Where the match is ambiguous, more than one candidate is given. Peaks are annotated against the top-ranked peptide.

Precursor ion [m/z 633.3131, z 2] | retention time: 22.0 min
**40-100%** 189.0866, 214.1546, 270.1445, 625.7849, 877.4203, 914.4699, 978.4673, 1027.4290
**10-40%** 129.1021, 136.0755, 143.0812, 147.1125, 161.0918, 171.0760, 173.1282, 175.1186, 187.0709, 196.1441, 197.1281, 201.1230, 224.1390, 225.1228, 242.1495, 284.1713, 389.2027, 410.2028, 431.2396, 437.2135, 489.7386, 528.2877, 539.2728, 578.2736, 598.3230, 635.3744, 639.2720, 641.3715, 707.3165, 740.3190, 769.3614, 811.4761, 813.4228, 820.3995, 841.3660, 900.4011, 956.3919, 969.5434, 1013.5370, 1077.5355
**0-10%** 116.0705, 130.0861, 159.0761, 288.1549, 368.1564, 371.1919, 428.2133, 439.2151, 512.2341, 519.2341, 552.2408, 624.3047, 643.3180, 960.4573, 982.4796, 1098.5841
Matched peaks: 978.4673: y8, 877.4203: y7, 270.1445: b3-H2O, 189.0866: b2, 914.4699: y8-CH4SO, 489.7386: y8^2, 813.4228: y7-CH4SO, 707.3165: y5, 201.1230: internal TV, 161.0918: a2, 1077.5355: y9, 173.1282: internal TV-CO, 171.0760: b2-H2O, 539.2728: y9^2, 820.3995: y6, 129.1021: y1-H2O, 147.1125: y1, 284.1713: y2, 389.2027: b4, 1013.5370: y9-CH4SO, 578.2736: y4, 431.2396: y3, 130.0861: y1-NH3, 960.4573: y8-H2O, 439.2151: y7^2, 371.1919: b4-H2O, 643.3180: y5-CH4SO, 288.1549: b3, 428.2133: b5-H2O, 159.0761: internal TG, 624.3047: parent-H2O^2
Best candidate: STVTGLEM[Oxidation]FHK
Probability: 99%
Mods: oxidation on M8
Monoisotopic mass: 1264.6122 Da
Error: -0.4 ppm
Explained intensity: 52%
Bond coverage: 9 of 10
Precursor neutral mass: 1264.612 Da
Order taken from the database: S1-T2
Further peaks fit a co-eluting peptide: APEGTGIIAGGPAR/2 at m/z 633.84, with 175.1186: y1, 528.2877: y6, 641.3715: y7, 811.4761: y9, 969.5434: y11, 1098.5841: y12

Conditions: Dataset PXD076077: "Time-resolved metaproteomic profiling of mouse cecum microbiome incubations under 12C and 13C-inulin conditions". Cecal microbial cells incubated anaerobically at 37 °C in 10-fold diluted Gifu medium with 4 g/l inulin or U-13C-inulin; proteins trypsin-digested; label-free DDA LC-MS/MS on Orbitrap Fusion. Peptides were generated by digestion with trypsin. Acquisition: HCD on Orbitrap Fusion.